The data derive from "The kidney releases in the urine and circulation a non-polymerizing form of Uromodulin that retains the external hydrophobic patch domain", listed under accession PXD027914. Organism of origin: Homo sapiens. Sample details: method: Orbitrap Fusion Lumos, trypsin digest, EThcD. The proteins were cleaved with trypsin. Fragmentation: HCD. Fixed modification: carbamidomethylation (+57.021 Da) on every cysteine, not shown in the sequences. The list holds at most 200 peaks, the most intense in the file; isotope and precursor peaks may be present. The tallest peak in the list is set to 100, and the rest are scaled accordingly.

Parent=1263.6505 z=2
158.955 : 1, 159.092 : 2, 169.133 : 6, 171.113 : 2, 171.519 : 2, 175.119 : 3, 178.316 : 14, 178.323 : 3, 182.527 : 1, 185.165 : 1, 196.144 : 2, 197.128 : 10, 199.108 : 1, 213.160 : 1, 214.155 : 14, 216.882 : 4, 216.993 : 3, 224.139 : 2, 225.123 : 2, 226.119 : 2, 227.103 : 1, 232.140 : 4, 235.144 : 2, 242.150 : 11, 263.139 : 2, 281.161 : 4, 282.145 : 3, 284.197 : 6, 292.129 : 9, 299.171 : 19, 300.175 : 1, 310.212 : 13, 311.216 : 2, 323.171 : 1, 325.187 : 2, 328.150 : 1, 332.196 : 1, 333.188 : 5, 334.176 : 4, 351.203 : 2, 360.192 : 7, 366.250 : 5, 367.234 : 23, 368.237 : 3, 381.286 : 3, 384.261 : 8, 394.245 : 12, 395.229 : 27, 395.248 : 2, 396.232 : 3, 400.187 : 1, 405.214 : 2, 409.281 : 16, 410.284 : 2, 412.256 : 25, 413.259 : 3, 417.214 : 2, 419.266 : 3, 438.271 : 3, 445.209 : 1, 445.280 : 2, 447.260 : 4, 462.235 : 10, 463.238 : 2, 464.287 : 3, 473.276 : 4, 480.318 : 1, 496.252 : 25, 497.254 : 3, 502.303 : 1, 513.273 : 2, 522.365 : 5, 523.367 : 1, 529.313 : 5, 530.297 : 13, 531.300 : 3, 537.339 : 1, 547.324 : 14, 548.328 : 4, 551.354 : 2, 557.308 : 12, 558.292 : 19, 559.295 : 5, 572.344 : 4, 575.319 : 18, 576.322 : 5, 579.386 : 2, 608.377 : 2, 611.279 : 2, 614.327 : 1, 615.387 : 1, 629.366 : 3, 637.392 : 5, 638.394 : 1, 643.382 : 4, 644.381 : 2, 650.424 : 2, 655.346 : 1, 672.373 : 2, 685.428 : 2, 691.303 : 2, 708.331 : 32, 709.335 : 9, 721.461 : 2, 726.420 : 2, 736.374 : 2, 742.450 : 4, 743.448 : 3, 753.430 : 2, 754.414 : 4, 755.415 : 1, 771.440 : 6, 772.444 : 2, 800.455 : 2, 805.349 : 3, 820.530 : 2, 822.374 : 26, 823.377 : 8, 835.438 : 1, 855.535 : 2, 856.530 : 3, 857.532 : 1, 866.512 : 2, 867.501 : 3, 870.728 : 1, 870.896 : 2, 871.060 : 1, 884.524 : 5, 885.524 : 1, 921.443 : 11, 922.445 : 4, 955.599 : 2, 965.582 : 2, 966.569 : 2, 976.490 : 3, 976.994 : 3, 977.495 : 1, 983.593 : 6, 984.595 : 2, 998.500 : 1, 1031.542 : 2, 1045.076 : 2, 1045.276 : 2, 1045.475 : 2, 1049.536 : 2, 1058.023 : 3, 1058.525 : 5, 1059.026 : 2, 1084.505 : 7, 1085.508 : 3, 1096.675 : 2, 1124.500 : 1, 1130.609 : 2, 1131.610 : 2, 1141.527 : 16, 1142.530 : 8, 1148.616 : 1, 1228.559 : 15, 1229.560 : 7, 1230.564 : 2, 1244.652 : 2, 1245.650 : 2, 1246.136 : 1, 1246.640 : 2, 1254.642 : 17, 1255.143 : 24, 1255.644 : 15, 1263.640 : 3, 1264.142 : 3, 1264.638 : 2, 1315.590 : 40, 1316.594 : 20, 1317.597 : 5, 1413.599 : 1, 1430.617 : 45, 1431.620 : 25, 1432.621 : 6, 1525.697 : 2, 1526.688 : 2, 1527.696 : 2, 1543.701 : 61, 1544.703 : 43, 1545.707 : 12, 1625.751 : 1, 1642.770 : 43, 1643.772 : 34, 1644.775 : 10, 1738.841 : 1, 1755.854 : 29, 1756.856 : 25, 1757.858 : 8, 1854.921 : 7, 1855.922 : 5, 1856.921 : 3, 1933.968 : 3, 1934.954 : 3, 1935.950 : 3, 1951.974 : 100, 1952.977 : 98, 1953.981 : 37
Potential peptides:
- QIGLYPVLVIDSSGYVNPN[+0.9840]YTGR 0.99
Elemental formula: C115H176N28O36
Calculated mass: 2525.2802 Da
Matched intensity: 86%
Backbone bonds with an ion: 21 of 22
Source protein: Polymeric immunoglobulin receptor (PIGR, P01833)
Species: Homo sapiens
Precursor neutral mass: 2525.286 Da
Residues the ladder does not order: Q1-I2
Peak annotations:
mz,ion
169.133,int PV-CO
171.113,int IG
175.119,y1
185.165,int VL-CO
197.128,int PV
213.160,int VL
214.155,a2
224.139,b2-H2O
225.123,b2-NH3
232.140,y2
235.144,int YV-CO
242.150,b2
263.139,int YV
281.161,b3-H2O
282.145,b3-NH3
284.197,int IGL
299.171,b3
300.175,b3 M+1
310.212,int PVL
311.216,int PVL M+1
333.188,y3
334.176,int GLY
360.192,int YPV
384.261,a4
394.245,b4-H2O
395.229,b4-NH3
395.248,b4-H2O M+1
396.232,b4-NH3 M+1
409.281,int PVLV
410.284,int PVLV M+1
412.256,b4
413.259,b4 M+1
447.260,int IGLY
473.276,int LYPV
496.252,y4
497.254,y4 M+1
522.365,int PVLVI
523.367,int PVLVI M+1
547.324,a5
548.328,a5 M+1
557.308,b5-H2O
558.292,b5-NH3
559.295,b5-NH3 M+1
575.319,b5
576.322,b5 M+1
611.279,y5
637.392,int PVLVID
638.394,int PVLVID M+1
644.381,a6
655.346,b6-NH3
672.373,b6
691.303,y6-NH3
708.331,y6
709.335,y6 M+1
743.448,a7
753.430,b7-H2O
754.414,b7-NH3
755.415,b7-NH3 M+1
771.440,b7
772.444,b7 M+1
805.349,y7-NH3
822.374,y7
823.377,y7 M+1
856.530,a8
857.532,a8 M+1
866.512,b8-H2O
867.501,b8-NH3
884.524,b8
885.524,b8 M+1
921.443,y8
922.445,y8 M+1
955.599,a9
965.582,b9-H2O
966.569,b9-NH3
976.490,y18^2
976.994,y18^2 M+1
977.495,y18^2 M+2
983.593,b9
984.595,b9 M+1
1058.023,y19^2
1058.525,y19^2 M+1
1059.026,y19^2 M+2
1084.505,y9
1085.508,y9 M+1
1096.675,b10
1124.500,y10-NH3
1141.527,y10
1142.530,y10 M+1
1228.559,y11
1229.560,y11 M+1
1230.564,y11 M+2
1254.642,precursor-H2O^2
1255.143,precursor-H2O^2 M+1
1255.644,precursor-H2O^2 M+2
1263.640,precursor^2
1264.142,precursor^2 M+1
1264.638,precursor^2 M+2
1315.590,y12
1316.594,y12 M+1
1317.597,y12 M+2
1413.599,y13-NH3
1430.617,y13
1431.620,y13 M+1
1432.621,y13 M+2
1525.697,y14-H2O
1526.688,y14-H2O M+1
1527.696,y14-H2O M+2
1543.701,y14
1544.703,y14 M+1
1545.707,y14 M+2
1625.751,y15-NH3
1642.770,y15
1643.772,y15 M+1
1644.775,y15 M+2
1738.841,y16-NH3
1755.854,y16
1756.856,y16 M+1
1757.858,y16 M+2
1854.921,y17
1855.922,y17 M+1
1856.921,y17 M+2
1933.968,y18-H2O
1951.974,y18
1952.977,y18 M+1
1953.981,y18 M+2